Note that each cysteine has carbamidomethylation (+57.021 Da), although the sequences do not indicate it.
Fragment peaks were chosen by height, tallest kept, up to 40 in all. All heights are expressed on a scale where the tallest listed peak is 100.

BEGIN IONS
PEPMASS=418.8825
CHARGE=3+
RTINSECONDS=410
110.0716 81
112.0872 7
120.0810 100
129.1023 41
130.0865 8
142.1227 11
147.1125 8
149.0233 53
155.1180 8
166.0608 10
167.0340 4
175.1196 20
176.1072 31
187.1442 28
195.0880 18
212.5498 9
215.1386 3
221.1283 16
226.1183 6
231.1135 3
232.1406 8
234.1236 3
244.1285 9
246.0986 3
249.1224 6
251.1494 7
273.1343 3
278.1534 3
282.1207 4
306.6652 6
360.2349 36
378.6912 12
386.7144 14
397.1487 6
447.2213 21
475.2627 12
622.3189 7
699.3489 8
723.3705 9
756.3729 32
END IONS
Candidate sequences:
1) FTIHGSHDKGR (prob. 99%)
Chemical formula: C54H83N19O16
Monoisotopic mass: 1253.6265 Da
Precursor mass error: -0.7 ppm
Explained intensity: 66%
Cleavages seen: 9 of 10
Protein: Ribosomal protein L11 methyltransferase (prmA, A0A1I7MU45)
Observed mass: 1253.626 Da
Identified fragments:
175.1196 y1
232.1406 y2
360.2349 y3
475.2627 y4
306.6652 y5 2+
699.3489 y6
756.3729 y7
378.6912 y7 2+
447.2213 y8 2+
249.1224 b2
231.1135 b2-H2O
221.1283 a2
187.1442 int(TI-CO)
195.0880 int(HG)
215.1386 int(TI)
244.1285 int(DK)
251.1494 int(IH)
282.1207 int(HGS)
397.1487 int(GSHD)
110.0716 imm H
112.0872 imm R-NH3
120.0810 imm F

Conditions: Sample from Hyphomicrobium sp. MC8b. Conditions of this sample: strain: MC8b; material: cells; medium: mineral minimal medium; time: exponential phase; genome: PRJEB40967. The protein sample was treated with trypsin for digestion. Mass spectrometer: Q Exactive HF.